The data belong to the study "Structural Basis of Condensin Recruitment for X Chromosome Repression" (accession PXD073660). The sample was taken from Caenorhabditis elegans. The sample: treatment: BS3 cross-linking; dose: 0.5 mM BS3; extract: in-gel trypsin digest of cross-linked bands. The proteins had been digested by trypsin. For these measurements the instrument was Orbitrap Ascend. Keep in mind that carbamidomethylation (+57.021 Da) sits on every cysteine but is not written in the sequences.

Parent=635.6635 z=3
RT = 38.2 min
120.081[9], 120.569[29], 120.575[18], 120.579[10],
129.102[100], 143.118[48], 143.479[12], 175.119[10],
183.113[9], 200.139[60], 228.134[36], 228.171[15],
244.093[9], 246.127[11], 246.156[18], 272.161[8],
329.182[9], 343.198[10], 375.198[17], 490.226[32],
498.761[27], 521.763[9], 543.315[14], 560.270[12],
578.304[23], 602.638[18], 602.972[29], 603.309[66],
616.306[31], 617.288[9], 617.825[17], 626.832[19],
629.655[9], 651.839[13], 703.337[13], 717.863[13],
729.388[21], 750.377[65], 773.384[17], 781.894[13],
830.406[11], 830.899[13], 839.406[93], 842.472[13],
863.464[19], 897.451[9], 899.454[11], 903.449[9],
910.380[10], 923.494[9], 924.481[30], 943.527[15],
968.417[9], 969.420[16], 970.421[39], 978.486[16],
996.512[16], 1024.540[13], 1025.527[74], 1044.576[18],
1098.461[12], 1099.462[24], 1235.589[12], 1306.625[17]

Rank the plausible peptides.
VKN[+0.9840]QKAEQDLFIDEAR (secure)

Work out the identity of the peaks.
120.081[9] immonium F, 120.569[29] unknown, 120.575[18] unknown, 120.579[10] unknown,
129.102[100] unknown, 143.118[48] unknown, 143.479[12] unknown, 175.119[10] y1,
183.113[9] unknown, 200.139[60] unknown, 228.134[36] unknown, 228.171[15] b2,
244.093[9] unknown, 246.127[11] unknown, 246.156[18] y2, 272.161[8] unknown,
329.182[9] int KAE, 343.198[10] b3, 375.198[17] y3, 490.226[32] y4,
498.761[27] unknown, 521.763[9] b9 2+, 543.315[14] unknown, 560.270[12] unknown,
578.304[23] b10 2+, 602.638[18] y15 3+, 602.972[29] y15 3+ isotope, 603.309[66] y5,
616.306[31] unknown, 617.288[9] unknown, 617.825[17] unknown, 626.832[19] unknown,
629.655[9] parent-H2O 3+, 651.839[13] b11 2+, 703.337[13] unknown, 717.863[13] y12 2+,
729.388[21] unknown, 750.377[65] y6, 773.384[17] y13-NH3 2+, 781.894[13] y13 2+,
830.406[11] b14 2+, 830.899[13] y14-NH3 2+, 839.406[93] y14 2+, 842.472[13] unknown,
863.464[19] y7, 897.451[9] unknown, 899.454[11] unknown, 903.449[9] y15 2+,
910.380[10] unknown, 923.494[9] unknown, 924.481[30] unknown, 943.527[15] unknown,
968.417[9] unknown, 969.420[16] unknown, 970.421[39] unknown, 978.486[16] y8,
996.512[16] unknown, 1024.540[13] unknown, 1025.527[74] unknown, 1044.576[18] unknown,
1098.461[12] unknown, 1099.462[24] unknown, 1235.589[12] y10, 1306.625[17] y11